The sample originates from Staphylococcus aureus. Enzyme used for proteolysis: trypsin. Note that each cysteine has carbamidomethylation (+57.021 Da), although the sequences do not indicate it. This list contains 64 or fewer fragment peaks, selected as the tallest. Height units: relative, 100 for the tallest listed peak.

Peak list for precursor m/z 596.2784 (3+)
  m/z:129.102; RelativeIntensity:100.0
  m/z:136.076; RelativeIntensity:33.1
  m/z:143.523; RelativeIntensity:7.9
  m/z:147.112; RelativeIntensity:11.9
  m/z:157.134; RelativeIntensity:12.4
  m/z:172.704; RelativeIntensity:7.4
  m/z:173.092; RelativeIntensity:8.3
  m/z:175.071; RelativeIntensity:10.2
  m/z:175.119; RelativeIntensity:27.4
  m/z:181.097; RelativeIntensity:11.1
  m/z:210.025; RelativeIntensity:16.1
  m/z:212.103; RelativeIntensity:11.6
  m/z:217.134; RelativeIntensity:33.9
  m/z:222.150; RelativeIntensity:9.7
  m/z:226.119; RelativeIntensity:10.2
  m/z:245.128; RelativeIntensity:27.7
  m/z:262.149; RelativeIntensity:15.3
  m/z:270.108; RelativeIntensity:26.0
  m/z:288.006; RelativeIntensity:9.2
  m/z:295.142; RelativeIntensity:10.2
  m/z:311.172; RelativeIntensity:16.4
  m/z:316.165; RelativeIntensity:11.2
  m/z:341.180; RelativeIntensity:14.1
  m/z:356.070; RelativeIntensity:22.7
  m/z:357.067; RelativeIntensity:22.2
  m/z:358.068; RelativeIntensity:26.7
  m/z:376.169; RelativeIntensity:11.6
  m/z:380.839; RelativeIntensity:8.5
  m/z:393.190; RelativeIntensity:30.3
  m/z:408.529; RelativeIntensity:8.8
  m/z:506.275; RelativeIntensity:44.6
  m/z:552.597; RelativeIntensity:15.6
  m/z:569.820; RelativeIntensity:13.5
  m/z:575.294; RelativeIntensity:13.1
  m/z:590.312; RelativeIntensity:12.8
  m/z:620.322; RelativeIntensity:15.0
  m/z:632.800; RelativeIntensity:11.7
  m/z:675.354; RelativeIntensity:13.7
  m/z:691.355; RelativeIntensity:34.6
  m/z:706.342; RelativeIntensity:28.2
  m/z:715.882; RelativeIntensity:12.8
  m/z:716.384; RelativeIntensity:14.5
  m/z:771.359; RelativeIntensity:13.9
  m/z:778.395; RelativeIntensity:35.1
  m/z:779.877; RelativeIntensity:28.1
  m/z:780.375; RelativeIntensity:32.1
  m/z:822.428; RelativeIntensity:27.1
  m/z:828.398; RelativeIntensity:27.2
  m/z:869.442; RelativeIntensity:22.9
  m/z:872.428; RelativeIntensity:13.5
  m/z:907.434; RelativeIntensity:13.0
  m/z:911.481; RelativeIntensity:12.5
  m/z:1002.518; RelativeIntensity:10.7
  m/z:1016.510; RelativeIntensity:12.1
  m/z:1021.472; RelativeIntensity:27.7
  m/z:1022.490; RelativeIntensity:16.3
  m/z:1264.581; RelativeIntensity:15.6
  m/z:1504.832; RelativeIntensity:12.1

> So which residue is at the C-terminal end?
Arginine, R.

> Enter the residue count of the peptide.
The peptide is 15 residues long.

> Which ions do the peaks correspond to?
- 175.119: y1 +R
- 262.149: y2 +S
- 393.190: y3 +M
- 506.275: y4 +L
- 691.355: y6 +GQ
- 778.395: y7 +S
- 907.434: y8 +E
- 1021.472: y9 +N
- 575.294: y10 2+ +K
- 1264.581: y11 +D
- 632.800: y11 2+
- 706.342: y12 2+ +F
- 779.877: y13 2+ +F
- 828.398: y14 2+ +P
- 552.597: y14 3+
- 376.169: b3 +MPF
- 245.128: y2-NH3
- 771.359: y13-NH3 2+
- 780.375: y13 2+ isotope

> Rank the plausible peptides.
* MPFFDKNESGQLMSR	99%